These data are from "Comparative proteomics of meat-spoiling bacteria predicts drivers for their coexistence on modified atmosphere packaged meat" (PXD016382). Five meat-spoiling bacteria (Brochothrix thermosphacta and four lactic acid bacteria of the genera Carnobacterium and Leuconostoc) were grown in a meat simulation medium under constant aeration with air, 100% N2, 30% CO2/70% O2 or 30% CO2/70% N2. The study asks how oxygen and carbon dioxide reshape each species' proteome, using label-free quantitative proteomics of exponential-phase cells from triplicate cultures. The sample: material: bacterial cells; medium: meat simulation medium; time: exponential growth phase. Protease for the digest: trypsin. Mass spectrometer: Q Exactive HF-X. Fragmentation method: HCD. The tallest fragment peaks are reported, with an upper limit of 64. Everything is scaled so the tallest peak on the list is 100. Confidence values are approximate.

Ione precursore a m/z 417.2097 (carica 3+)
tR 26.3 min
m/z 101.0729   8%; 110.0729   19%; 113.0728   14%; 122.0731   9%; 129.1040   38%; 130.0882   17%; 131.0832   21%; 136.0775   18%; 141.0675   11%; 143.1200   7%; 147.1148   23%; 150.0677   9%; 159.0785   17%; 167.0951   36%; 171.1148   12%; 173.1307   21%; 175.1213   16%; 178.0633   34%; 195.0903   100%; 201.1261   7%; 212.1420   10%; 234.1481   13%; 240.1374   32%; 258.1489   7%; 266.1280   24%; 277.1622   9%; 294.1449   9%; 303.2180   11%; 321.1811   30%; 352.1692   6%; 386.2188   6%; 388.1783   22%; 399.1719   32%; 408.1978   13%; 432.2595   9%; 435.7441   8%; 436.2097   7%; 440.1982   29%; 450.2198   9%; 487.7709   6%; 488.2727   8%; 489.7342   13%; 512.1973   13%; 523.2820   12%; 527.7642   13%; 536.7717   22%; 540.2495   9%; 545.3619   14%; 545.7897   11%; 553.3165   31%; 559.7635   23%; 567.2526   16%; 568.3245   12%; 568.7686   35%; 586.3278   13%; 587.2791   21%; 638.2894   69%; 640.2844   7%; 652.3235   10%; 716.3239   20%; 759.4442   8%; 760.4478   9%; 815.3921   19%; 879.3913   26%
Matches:
1. IGTVYEHM[Oxidation]QR	very strong, 99%
Mods: oxidation on M8
Chemical formula: C53H84N16O17S
Theoretical neutral mass: 1248.5921 Da
Mass error: +12.1 ppm
Share of listed intensity explained: 33%
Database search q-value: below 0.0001
Precursor neutral mass: 1248.607 Da
Residues the ladder does not order: M8-Q9
Peaks accounted for: {"101.0729": "immonium Q", "110.0729": "immonium H", "136.0775": "immonium Y", "143.1200": "a2", "171.1148": "b2", "175.1213": "y1", "240.1374": "GTV-H2O internal", "258.1489": "GTV internal", "294.1449": "y4++", "386.2188": "y3-CH4SO", "408.1978": "y6-CH4SO++", "440.1982": "y6++", "450.2198": "y3", "489.7342": "y7++", "523.2820": "y4-CH4SO", "536.7717": "y9-CH4SO++", "559.7635": "y9-H2O++", "568.7686": "y9++", "587.2791": "y4", "652.3235": "y5-CH4SO", "716.3239": "y5", "815.3921": "y6-CH4SO", "879.3913": "y6"}